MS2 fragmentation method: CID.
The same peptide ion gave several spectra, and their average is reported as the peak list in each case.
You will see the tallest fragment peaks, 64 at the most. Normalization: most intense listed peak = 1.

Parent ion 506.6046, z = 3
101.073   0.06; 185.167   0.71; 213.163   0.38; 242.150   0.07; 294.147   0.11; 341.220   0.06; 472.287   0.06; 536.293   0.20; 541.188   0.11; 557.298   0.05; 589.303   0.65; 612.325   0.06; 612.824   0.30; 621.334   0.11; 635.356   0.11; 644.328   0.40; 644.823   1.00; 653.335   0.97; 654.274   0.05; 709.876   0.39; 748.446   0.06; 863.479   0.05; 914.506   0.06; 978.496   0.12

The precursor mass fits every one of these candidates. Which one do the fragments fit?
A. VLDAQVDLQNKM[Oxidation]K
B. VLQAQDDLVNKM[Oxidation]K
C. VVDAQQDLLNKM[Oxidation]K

B.

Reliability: 99%
Peak identities:
101.073: imm Q
185.167: a2
213.163: b2
242.150: internal LQ
294.147: y2
341.220: b3
472.287: y4-CH4SO
536.293: y4
557.298: y10-CH4SO++
589.303: y10++
612.824: b11++
621.334: y11-CH4SO++
635.356: y5
644.328: y11-H2O++
644.823: y11-NH3++
653.335: y11++
709.876: y12++
748.446: y6
863.479: y7
914.506: y8-CH4SO
978.496: y8